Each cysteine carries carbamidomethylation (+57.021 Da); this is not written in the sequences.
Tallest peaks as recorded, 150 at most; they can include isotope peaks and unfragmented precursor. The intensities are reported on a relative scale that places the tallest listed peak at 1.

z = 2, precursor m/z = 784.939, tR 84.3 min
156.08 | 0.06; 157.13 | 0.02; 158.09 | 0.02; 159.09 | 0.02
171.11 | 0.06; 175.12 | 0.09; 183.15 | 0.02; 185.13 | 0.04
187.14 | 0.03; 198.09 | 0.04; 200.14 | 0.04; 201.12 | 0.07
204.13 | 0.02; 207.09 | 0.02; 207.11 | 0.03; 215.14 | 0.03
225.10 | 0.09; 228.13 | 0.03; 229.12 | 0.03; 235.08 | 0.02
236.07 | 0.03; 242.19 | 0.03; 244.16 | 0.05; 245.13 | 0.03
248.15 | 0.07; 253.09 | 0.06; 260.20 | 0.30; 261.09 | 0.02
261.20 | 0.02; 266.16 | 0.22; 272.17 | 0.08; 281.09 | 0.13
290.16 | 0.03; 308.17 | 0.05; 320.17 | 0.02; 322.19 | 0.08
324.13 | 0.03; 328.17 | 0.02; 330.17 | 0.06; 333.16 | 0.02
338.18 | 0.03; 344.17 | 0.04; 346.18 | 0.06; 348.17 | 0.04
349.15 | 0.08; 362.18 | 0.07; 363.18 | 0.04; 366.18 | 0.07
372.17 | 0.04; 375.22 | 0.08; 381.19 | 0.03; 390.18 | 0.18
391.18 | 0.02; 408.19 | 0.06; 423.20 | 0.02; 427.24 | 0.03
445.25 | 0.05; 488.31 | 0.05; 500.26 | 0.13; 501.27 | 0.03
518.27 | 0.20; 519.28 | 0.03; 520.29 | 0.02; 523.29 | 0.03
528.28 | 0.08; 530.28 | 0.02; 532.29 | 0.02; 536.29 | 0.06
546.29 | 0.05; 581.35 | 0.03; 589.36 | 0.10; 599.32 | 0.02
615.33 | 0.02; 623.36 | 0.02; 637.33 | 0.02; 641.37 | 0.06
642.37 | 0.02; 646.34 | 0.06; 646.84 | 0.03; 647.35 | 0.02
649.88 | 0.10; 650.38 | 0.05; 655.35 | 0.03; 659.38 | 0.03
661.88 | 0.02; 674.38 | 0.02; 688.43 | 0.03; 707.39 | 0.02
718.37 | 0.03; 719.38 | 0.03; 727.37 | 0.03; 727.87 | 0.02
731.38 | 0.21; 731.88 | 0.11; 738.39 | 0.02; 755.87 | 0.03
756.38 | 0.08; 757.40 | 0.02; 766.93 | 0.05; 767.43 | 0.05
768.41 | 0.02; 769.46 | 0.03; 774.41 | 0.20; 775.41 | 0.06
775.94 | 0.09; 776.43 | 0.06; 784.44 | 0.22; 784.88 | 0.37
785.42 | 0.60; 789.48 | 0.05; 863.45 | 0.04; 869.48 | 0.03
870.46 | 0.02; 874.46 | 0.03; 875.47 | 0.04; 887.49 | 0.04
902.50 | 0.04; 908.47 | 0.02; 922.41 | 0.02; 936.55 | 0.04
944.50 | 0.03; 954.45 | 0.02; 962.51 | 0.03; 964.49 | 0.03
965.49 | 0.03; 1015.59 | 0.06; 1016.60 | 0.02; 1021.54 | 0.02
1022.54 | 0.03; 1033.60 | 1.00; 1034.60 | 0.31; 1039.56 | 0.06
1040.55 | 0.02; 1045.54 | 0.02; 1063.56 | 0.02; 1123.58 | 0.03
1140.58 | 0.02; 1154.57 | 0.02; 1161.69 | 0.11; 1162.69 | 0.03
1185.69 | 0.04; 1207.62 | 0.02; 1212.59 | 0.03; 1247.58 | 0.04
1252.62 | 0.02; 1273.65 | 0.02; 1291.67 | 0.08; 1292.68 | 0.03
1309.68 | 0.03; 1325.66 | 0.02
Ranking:
- (+43.01)-LNHKPFTVTIDIK 0.85
Modifications: carbamylation on the N-terminus; Elemental formula: C72H117N19O20; Precursor neutral mass: 1567.863 Da; Residues the ladder does not order: L1-N2, I12-K13
Matched peaks:
y2-H2O 242.19
y2 260.20
y2 isotope 261.20
int(TID) 330.17
y3 375.22
int(PFTV) 445.25
y4 488.31
b4-H2O 518.27
b4-H2O isotope 519.28
b9-H2O^2 532.29
b4 536.29
int(PFTVT) 546.29
y10^2 581.35
y5 589.36
b5-H2O 615.33
y11-NH3^2 641.37
b11-H2O^2 646.34
b11-H2O^2 isotope 646.84
y11^2 649.88
y11^2 isotope 650.38
b11^2 655.35
int(PFTVTI) 659.38
y6 688.43
p-H2O^2 775.94
y7 789.48
b7-H2O 863.45
y8 936.55
b8-H2O 962.51
y9-H2O 1015.59
y9-H2O isotope 1016.60
y9 1033.60
y9 isotope 1034.60
b9-H2O 1063.56
y10 1161.69
y10 isotope 1162.69
b11-H2O 1291.67
b11-H2O isotope 1292.68
b11 1309.68

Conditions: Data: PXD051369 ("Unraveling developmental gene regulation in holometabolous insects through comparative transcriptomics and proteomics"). Source species: Bombyx mori. Cryo-milled whole animals lysed in LDS/DTT, short NuPAGE gel run, in-gel trypsin digestion, C18 StageTips; 50 cm C18 nanoLC, Orbitrap Exploris 480, positive mode, top-20 DDA; MaxQuant LFQ. Conditions of this sample: material: whole animal; time: pupa, day 3 post-pupation; stage: pupa. Protease used: trypsin. Measured on Orbitrap Exploris 480 (HCD).